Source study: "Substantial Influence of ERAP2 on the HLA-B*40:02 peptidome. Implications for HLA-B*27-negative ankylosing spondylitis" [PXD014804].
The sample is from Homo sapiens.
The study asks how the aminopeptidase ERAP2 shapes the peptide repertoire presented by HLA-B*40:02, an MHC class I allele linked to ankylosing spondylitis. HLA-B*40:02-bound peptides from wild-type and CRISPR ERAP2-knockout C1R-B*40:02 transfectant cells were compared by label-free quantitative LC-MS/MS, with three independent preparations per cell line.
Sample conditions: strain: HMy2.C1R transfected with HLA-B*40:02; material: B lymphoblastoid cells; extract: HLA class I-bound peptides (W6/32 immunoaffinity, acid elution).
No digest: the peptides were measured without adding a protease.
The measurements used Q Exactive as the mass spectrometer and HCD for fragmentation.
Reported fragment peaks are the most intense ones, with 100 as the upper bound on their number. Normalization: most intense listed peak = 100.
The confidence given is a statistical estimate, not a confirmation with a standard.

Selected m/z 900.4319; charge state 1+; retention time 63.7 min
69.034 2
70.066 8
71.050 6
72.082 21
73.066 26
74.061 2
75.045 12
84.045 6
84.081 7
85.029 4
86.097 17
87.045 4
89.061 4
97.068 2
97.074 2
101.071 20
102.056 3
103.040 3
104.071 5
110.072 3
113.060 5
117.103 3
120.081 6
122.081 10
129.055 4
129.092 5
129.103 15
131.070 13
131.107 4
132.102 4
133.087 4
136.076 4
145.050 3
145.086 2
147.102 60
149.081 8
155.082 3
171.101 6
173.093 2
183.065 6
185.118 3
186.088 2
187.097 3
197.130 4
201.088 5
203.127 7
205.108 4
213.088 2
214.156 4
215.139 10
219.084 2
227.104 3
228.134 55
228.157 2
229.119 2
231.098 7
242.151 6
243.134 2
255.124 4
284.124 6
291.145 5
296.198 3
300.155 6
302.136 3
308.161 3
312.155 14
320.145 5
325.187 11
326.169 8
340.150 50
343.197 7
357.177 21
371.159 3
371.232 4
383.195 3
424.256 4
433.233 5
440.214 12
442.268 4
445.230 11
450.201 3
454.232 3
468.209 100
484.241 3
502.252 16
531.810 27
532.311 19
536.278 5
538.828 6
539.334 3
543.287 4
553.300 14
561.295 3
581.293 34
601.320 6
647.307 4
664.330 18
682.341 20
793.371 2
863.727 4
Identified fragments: 320.145: y3 +TEA; 433.233: y4 +I; 340.150: b3 +[Gln->pyro-Glu]-QEV; 468.209: b4 +Q; 581.293: b5 +I; 682.341: b6 +T; 201.088: y2-H2O; 302.136: y3-H2O; 450.201: b4-H2O; 664.330: b6-H2O; 793.371: b7-H2O; 84.045: a1; 213.088: a2; 312.155: a3; 440.214: a4; 325.187: int(QIT-H2O); 343.197: int(QIT); 357.177: int(EVQ); 442.268: int(VQIT); 72.082: V immonium; 74.061: T immonium; 86.097: L/I immonium; 101.071: Q immonium; 102.056: E immonium
Interpretation: [Gln->pyro-Glu]-QEVQITEA
Chance of being right: 99%
Not ruled out: -
Molecular formula: C38H61N9O16 | Calculated monoisotopic mass: 899.4236 Da | Explained intensity: 41% | Bond coverage: 4 of 7 | Taxon: Homo sapiens | Observed mass: 899.425 Da | Residues the ladder does not order: Q1-V3, E7-A8
Probable second peptide in the scan: VEAVGPESL, charge 1, m/z 900.47; its peaks: 132.102: y1; 229.119: b2; 300.155: b3; 445.230: y4; 502.252: y5; 553.300: b6; 601.320: y6